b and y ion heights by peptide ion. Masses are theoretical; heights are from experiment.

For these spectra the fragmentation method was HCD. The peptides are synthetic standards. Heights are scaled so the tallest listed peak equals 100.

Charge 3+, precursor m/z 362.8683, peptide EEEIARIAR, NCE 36
(175.119,60) y1
(246.156,26) y2
(258.174,15) y4++
(259.092,6) b2
(293.693,100) y5++
(350.235,68) y6++
(359.240,53) y3
(414.756,50) y7++
(479.277,10) y8++
(586.378,2) y5

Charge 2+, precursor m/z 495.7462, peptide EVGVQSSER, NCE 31
(175.119,18) y1
(229.118,9) b2
(286.140,8) b3
(303.646,5) y5++
(304.162,6) y2
(353.180,1) y6++
(391.194,11) y3
(478.226,63) y4
(606.284,81) y5
(705.353,9) y6
(762.374,100) y7

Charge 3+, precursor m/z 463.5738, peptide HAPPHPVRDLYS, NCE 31
(106.050,12) y1
(202.108,1) b4++
(209.103,49) b2
(269.113,6) y2
(270.638,23) b5++
(306.156,7) b3
(319.164,1) b6++
(368.698,1) b7++
(403.209,57) b4
(425.227,17) y7++
(493.756,10) y8++
(504.262,5) b9++
(540.268,15) b5
(542.283,3) y9++
(560.804,6) b10++
(590.809,21) y10++
(626.328,3) y11++
(642.336,1) b11++
(653.325,6) y5
(752.394,10) y6
(849.446,100) y7
(986.505,4) y8
(1083.558,6) y9

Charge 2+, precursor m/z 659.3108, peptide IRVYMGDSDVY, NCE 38
(182.081,27) y1
(270.192,4) b2
(281.150,4) y2
(369.261,3) b3
(532.324,9) b4
(663.365,10) b5
(720.386,8) b6
(835.413,30) b7
(922.445,3) b8
(1037.472,100) b9

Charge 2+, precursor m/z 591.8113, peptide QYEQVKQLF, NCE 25
(166.086,100) y1
(279.170,51) y2
(292.129,31) b2
(381.729,4) y6++
(388.701,3) b6++
(407.229,13) y3
(421.172,25) b3
(446.250,2) y7++
(452.730,21) b7++
(509.272,38) b8++
(527.782,3) y8++
(535.324,82) y4
(549.230,11) b4
(634.392,42) y5
(648.299,23) b5
(762.451,29) y6
(776.394,23) b6
(891.493,58) y7
(904.452,31) b7
(1017.536,18) b8
(1054.557,15) y8

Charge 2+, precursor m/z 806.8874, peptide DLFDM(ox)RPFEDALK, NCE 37
(147.113,100) y1
(229.118,38) b2
(260.197,38) y2
(331.234,30) y3
(446.261,9) y4
(819.425,19) y7
(1282.541,24) b10
(1353.578,18) b11

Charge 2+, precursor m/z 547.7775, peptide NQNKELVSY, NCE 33
(182.081,79) y1
(243.109,19) b2
(269.113,100) y2
(307.648,2) b5++
(357.152,7) b3
(364.190,3) b6++
(368.182,2) y3
(413.725,1) b7++
(457.241,1) b8++
(481.266,1) y4
(490.756,1) y8++
(610.308,1) y5
(614.289,20) b5
(727.373,29) b6
(738.403,2) y6
(826.442,12) b7
(852.446,5) y7
(913.474,2) b8